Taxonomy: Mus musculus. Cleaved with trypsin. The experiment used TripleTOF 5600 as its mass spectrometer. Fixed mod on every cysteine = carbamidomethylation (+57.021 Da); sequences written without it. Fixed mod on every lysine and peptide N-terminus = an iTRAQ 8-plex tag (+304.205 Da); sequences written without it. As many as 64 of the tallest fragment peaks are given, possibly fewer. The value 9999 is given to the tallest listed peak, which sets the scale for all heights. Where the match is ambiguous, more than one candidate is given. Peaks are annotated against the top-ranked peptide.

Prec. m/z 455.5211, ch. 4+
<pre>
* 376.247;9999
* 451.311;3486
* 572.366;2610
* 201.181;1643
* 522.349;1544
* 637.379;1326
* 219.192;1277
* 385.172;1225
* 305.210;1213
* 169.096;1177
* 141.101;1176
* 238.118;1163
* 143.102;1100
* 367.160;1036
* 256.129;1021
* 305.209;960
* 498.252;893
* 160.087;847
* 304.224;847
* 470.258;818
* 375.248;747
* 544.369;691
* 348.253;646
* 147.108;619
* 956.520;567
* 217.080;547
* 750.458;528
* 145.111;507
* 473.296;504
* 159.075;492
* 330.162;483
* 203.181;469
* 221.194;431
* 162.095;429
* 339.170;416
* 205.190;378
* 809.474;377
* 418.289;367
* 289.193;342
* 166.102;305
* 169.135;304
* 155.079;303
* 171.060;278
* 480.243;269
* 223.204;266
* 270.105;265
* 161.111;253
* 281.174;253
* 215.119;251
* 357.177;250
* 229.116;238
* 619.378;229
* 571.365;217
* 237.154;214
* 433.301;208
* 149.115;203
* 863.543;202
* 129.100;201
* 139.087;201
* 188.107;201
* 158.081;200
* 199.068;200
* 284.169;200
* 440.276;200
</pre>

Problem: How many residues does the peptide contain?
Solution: 12 amino acid residues.

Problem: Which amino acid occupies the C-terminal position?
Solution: Lysine (K).

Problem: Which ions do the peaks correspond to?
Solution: 376.247 (b1), 451.311 (y1), 572.366 (b3), 522.349 (y2), 637.379 (y3), 169.096 (internal PA), 141.101 (internal PA-CO), 305.209 (whole tag), 498.252 (internal PASEL), 544.369 (a3), 348.253 (a1), 956.520 (b7), 217.080 (internal SE), 750.458 (y4), 473.296 (b2), 159.075 (internal AS), 330.162 (internal SEL), 809.474 (b6-H2O), 229.116 (internal LD), 619.378 (y3-H2O), 433.301 (y1-H2O), 863.543 (y5), 199.068 (internal SE-H2O)

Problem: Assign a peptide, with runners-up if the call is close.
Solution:
1. APVPASELLDAK (0.99)

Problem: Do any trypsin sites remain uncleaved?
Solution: No missed sites.

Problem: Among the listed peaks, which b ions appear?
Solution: b1, b2, b3 and b7.